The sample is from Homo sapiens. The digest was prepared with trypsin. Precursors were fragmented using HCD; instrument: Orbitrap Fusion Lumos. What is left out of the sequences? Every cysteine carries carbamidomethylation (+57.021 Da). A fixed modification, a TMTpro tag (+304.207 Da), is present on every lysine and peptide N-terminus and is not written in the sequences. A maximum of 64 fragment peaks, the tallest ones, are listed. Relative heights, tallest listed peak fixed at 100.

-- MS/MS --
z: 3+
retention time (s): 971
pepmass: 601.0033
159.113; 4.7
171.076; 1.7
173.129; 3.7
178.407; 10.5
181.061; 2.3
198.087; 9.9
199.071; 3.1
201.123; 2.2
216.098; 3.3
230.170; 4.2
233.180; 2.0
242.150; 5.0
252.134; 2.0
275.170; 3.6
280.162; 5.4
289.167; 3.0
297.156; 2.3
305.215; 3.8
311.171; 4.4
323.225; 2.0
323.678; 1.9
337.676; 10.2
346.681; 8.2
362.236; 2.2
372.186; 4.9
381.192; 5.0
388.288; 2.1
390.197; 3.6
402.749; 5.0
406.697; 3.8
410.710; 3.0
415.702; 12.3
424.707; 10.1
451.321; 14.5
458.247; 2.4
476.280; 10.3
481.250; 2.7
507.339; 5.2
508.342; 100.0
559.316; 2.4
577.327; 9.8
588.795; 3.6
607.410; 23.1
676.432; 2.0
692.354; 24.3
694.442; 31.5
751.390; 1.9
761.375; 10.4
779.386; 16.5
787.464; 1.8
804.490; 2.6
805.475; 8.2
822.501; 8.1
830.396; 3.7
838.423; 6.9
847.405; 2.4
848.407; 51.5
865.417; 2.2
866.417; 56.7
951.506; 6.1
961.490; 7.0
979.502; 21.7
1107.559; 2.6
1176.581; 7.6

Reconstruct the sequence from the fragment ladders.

From precursor m/z 601.0033 and charge 3+, the neutral mass comes to 1799.988 Da.

y ladder, read from the C-terminal end, beginning with water plus a proton (19.018):
y1 451.321: +432.303 = K(+304.21)
y2 508.342: +57.021 = G
y3 607.410: +99.068 = V
y4 694.442: +87.032 = S
y5 822.501: +128.059 = Q
Interval from the last y ion to the full peptide (MH+): 978.49 = a gap, left open

In the b series, reading runs from the N-terminus and begins at a proton (1.007):
b1 362.236: +361.229 = G with the terminal +304.21
b2 476.280: +114.044 = N
b3 577.327: +101.047 = T
b4 692.354: +115.027 = D
b5 779.386: +87.032 = S
b6 866.417: +87.031 = S
b7 979.502: +113.085 = L/I
b8 1107.559: +128.057 = Q

So the match is GNTDSSLQSVGK, and its mass works out to 1799.987 Da. The ladders do not distinguish L from I.

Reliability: 99%
Explained peaks: 451.321 [y1] | 508.342 [y2] | 607.410 [y3] | 694.442 [y4] | 822.501 [y5] | 362.236 [b1] | 476.280 [b2] | 577.327 [b3] | 692.354 [b4] | 779.386 [b5] | 866.417 [b6] | 979.502 [b7] | 1107.559 [b8] | 676.432 [y4-H2O] | 804.490 [y5-H2O] | 805.475 [y5-NH3] | 402.749 [y5-H2O++] | 559.316 [b3-H2O] | 761.375 [b5-H2O] | 848.407 [b6-H2O] | 961.490 [b7-H2O] | 1176.581 [b9-H2O] | 751.390 [a5] | 838.423 [a6] | 951.506 [a7] | 173.129 [internal SL-CO] | 198.087 [internal NT-H2O] | 201.123 [internal SL] | 216.098 [internal NT] | 242.150 [internal LQ] | 372.186 [internal QSVG] | 305.215 [whole tag]